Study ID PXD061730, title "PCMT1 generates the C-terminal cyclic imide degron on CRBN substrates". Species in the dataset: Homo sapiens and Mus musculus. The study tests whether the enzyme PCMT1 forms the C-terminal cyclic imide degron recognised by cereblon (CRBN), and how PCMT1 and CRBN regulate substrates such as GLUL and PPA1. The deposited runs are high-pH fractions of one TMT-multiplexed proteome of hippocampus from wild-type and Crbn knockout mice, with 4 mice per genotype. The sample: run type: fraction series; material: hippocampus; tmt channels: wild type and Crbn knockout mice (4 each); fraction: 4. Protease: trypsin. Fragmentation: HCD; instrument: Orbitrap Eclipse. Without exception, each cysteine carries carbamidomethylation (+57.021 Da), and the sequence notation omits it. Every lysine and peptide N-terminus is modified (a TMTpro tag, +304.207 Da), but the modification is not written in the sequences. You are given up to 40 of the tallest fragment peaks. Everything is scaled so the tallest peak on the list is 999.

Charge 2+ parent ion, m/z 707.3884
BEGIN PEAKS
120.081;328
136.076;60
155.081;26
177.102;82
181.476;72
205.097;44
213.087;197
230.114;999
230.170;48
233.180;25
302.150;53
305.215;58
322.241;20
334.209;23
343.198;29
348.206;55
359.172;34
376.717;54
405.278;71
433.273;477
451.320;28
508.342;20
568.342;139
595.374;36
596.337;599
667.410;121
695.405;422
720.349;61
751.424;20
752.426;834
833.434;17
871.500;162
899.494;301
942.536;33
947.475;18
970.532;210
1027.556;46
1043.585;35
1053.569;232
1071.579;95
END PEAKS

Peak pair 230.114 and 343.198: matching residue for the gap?
The residue matching the gap of 113.084 is leucine or isoleucine (L/I), residue mass 113.084.

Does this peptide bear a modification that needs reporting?
Nope.

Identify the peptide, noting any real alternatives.
QYVGFATLPN
Chance of being right: 0.99
Alternative assignments: nothing close

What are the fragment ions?
120.081 -> F immonium; 136.076 -> Y immonium; 177.102 -> internal GF-CO; 205.097 -> internal GF; 213.087 -> y(2)-NH3; 230.114 -> y(2); 305.215 -> intact tag; 343.198 -> y(3); 405.278 -> a(1); 433.273 -> b(1); 568.342 -> a(2); 596.337 -> b(2); 667.410 -> a(3); 695.405 -> b(3); 752.426 -> b(4); 871.500 -> a(5); 899.494 -> b(5); 942.536 -> a(6); 970.532 -> b(6); 1043.585 -> a(7); 1053.569 -> b(7)-H2O; 1071.579 -> b(7)

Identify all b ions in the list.
b1, b2, b3, b4, b5, b6 and b7.

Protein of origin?
Septin-5 (SEPTIN5, Q99719, Homo sapiens), residues 23 to 32; number of other genes with the same peptide: 2.

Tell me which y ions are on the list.
y2 and y3.